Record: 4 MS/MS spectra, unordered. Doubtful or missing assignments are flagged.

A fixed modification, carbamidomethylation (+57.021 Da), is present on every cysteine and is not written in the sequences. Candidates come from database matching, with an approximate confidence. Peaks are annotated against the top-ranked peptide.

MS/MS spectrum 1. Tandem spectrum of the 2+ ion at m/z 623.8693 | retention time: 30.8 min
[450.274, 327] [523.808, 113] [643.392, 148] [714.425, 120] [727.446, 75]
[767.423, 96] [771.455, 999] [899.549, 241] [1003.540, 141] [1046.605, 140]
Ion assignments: y9(2+) = 450.274, y10(2+) = 523.808, y6 = 643.392, y7 = 714.425, y8 = 771.455, y9 = 899.549, y10 = 1046.605
Leading candidate: SLFKGAGANILR (90%)
Monoisotopic mass: 1245.7194 Da
Error: +3.8 ppm

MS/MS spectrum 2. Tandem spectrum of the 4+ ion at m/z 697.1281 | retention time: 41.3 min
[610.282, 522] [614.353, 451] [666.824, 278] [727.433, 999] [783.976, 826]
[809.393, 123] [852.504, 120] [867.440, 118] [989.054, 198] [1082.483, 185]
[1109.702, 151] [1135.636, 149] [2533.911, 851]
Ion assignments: b11(2+) = 610.282, y12(2+) = 614.353, b12(2+) = 666.824, y14(2+) = 727.433, y15(2+) = 783.976, b7 = 809.393, y16(2+) = 852.504, y19(2+) = 989.054
Leading candidate: (-17.03)-QLGHNYIGSEHLLLGLLREGEGVAAR (60%)

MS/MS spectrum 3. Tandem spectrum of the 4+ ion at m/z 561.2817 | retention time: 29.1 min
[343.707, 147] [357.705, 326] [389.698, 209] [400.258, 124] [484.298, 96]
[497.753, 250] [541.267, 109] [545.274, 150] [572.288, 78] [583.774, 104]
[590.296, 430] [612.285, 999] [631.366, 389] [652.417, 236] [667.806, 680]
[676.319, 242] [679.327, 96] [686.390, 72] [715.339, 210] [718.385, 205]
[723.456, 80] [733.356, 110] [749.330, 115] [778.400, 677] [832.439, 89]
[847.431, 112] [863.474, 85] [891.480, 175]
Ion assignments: b6(2+) = 389.698, b4 = 484.298, y10(2+) = 497.753, y7-H2O = 572.288, y12(2+) = 583.774, y7 = 590.296, y13(2+) = 612.285, b5 = 631.366, y14-NH3(2+) = 667.806, y14(2+) = 676.319, y8 = 718.385, b6 = 778.400, y9 = 847.431, b7 = 891.480
Leading candidate: VIRDFM(+15.99)IQGGDFEKGNGTGGK (90%)
Monoisotopic mass: 2241.0848 Da
Error: +5.7 ppm

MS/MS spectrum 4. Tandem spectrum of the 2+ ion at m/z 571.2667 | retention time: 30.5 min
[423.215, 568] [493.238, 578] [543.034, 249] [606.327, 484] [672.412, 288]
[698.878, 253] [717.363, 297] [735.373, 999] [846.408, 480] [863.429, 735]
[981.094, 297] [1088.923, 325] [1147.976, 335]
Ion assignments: y7-H2O(2+) = 423.215, y4 = 493.238, y5 = 606.327, y6-H2O = 717.363, y6 = 735.373, y7-NH3 = 846.408, y7 = 863.429
Leading candidate: DYQELMNTK (95%)
Monoisotopic mass: 1140.5121 Da
Error: +5.9 ppm

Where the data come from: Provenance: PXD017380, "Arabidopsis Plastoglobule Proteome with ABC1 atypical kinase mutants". The biological material was derived from Arabidopsis thaliana. Protease for the digest: trypsin. Instrument used: Q Exactive.